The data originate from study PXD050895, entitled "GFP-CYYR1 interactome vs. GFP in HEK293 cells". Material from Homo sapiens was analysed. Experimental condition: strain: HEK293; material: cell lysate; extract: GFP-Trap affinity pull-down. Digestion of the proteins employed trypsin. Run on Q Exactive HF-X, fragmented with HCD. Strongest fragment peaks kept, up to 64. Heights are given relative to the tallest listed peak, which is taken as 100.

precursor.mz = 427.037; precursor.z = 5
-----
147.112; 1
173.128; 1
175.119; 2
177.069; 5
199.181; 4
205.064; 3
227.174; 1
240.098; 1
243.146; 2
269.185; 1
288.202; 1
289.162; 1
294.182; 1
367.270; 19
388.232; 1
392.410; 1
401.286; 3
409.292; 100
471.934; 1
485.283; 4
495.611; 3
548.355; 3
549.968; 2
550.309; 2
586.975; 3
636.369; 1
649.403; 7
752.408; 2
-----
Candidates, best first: {"LIEQYALREEHIDKVFK": "90%"}
Monoisotopic mass: 2130.1473 Da
Intensity explained: 11%
Cleavages seen: 7 of 16
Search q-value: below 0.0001
Organism: Homo sapiens
Measured neutral mass: 2130.149 Da
Stretches of unproven order: E3-Q4, L7-I12, D13-V15
Interpreted peaks:
- y1, 147.112
- a2, 199.181
- b2, 227.174
- y2, 294.182
- y11(3+), 471.934
- b8-18(2+), 485.283
- y12(3+), 495.611
- y13(3+), 549.968
- y5, 636.369
Likely also present: TCTFILR (2+), giving y1 175.119, b2 205.064, y2 288.202, y3 401.286, y4 548.355, y5 649.403, y6 752.408